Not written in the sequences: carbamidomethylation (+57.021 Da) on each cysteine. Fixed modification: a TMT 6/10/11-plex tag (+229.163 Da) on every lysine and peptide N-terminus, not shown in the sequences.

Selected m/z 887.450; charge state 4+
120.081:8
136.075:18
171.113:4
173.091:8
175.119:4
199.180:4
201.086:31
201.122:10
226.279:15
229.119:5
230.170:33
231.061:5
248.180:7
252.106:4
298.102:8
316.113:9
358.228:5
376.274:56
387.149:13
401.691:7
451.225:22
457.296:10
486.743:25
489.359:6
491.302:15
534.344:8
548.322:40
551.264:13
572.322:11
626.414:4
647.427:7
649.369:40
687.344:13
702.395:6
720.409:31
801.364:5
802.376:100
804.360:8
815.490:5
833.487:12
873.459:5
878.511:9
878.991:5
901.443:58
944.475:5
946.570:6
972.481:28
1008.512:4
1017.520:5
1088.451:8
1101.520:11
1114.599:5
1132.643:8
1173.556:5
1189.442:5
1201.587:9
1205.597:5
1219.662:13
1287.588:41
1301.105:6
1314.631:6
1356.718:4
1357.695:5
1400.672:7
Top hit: GAVDDDVAEADIISTVEFNHSGELLATGDK
Posterior probability: 0.99
Alternative assignments: nothing close
PTMs: only the fixed ones
Matched intensity: 75%
Source protein: Serine/threonine-protein phosphatase 2A 55 kDa regulatory subunit B alpha isoform (PPP2R2A, P63151)
Species: Homo sapiens
Residues the ladder does not order: G1-A2, A10-D11, S14-N19, G22-E23
Marked peaks:
| m/z | ion |
|---|---|
| 376.274 | y1 +K |
| 491.302 | y2 +D |
| 548.322 | y3 +G |
| 649.369 | y4 +T |
| 720.409 | y5 +A |
| 833.487 | y6 +L |
| 946.570 | y7 +L |
| 1132.643 | y9 +GE |
| 1219.662 | y10 +S |
| 1356.718 | y11 +H |
| 1017.520 | y17++ |
| 358.228 | b2 +GA |
| 457.296 | b3 +V |
| 572.322 | b4 +D |
| 687.344 | b5 +D |
| 802.376 | b6 +D |
| 901.443 | b7 +V |
| 972.481 | b8 +A |
| 1101.520 | b9 +E |
| 1287.588 | b11 +AD |
| 1400.672 | b12 +I |
| 1301.105 | b23++ |
| 702.395 | y5-H2O |
| 1008.512 | y17-H2O++ |
| 171.113 | int. AV |
| 173.091 | int. AT |
| 201.086 | int. AE |
| 201.122 | int. IS |
| 229.119 | int. DI |
| 231.061 | int. DD |
| 252.106 | int. NH |
| 298.102 | int. EAD-H2O |
| 316.113 | int. EAD |
| 387.149 | int. AEAD |
| 120.081 | F immonium |
| 230.170 | intact tag |

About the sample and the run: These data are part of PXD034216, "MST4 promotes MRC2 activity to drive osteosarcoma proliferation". The sample was obtained from Homo sapiens. Proteins were digested with trypsin. The spectra come from Orbitrap Fusion, and fragmentation was by HCD.